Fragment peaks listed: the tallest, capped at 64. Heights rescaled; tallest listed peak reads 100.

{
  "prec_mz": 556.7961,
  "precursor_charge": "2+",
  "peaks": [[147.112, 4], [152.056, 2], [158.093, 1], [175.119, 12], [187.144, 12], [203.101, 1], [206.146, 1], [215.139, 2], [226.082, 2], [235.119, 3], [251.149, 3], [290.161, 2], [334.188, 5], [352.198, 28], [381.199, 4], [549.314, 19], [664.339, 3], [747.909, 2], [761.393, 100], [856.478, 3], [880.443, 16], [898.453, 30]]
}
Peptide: TLHPDFVQR (0.99)
Elemental formula: C50H77N15O14 | Calculated monoisotopic mass: 1111.5774 Da | Cleavages seen: 5 of 8
Peak labels:
y1 175.119
y4 549.314
y5 664.339
y6 761.393
y6++ 381.199
y7 898.453
b2 215.139
b3 352.198
y1-NH3 158.093
y7-H2O 880.443
b3-H2O 334.188
a2 187.144
internal-HP 235.119
internal-LH 251.149

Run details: This one is from Caenorhabditis elegans. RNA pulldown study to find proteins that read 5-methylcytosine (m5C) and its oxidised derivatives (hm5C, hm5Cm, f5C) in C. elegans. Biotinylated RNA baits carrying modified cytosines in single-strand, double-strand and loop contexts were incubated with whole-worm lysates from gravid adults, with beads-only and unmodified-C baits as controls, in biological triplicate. Recorded for this sample: material: whole worm lysate, RNA bait pulldown; time: gravid adult; medium: NGM plates with E. coli HB101. The proteins had been digested by trypsin. Instrument = Q Exactive. Fragments with a clear isotope pattern were recalculated as singly charged ions.